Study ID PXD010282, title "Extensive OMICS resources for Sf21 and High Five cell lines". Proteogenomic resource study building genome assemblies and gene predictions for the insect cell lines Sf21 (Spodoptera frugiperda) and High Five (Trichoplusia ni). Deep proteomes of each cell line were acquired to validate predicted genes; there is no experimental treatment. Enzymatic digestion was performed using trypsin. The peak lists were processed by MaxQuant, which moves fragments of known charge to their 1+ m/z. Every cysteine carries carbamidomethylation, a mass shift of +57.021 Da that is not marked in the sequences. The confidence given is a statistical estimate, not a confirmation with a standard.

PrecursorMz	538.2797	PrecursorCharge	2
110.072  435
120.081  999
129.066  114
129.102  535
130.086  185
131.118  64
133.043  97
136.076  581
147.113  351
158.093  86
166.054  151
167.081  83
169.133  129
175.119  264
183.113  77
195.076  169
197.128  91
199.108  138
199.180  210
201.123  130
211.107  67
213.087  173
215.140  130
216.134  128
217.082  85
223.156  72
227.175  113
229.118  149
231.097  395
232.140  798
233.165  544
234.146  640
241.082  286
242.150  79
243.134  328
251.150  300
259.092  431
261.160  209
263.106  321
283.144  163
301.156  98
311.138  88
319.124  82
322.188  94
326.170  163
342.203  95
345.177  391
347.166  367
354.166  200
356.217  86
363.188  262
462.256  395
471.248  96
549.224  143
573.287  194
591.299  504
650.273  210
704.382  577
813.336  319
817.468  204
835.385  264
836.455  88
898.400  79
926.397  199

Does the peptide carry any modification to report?
No modifications to list.

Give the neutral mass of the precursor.
1074.545 Da; that is (m/z − 1.00728) times 2.

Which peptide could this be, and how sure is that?
EEILEVESK
Estimated confidence: 99%
Next best: none

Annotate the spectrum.
147.113 y1 +K
234.146 y2 +S
363.188 y3 +E
462.256 y4 +V
591.299 y5 +E
704.382 y6 +L
817.468 y7 +I
259.092 b2 +EE
129.102 y1-H2O
130.086 y1-NH3
216.134 y2-H2O
345.177 y3-H2O
573.287 y5-H2O
241.082 b2-H2O
354.166 b3-H2O
231.097 a2
342.203 internal-LEV
356.217 internal-EIL
471.248 internal-LEVE